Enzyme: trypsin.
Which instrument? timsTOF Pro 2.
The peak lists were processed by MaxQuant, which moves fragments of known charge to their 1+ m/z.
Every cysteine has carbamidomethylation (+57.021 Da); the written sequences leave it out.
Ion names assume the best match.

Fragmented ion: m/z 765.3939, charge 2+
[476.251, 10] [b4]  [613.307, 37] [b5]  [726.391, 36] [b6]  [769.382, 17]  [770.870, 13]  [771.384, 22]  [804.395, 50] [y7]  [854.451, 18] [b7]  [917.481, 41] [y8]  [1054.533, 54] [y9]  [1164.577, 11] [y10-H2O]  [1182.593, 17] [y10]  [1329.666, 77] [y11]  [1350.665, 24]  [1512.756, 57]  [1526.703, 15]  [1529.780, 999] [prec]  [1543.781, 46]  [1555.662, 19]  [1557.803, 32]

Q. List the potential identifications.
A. SIFQHIQSAQSQR (prob. 0.99)

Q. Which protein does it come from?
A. Thyroid hormone receptor-associated protein 3 (Thrap3, Q569Z6), residues 606 to 618.

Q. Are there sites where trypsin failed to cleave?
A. It has none.

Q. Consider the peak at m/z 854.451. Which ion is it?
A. Assignment for m/z 854.451: b7, i.e. the first 7 residues (SIFQHIQ), charge 1+.

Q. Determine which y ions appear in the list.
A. y7, y8, y9, y10 and y11.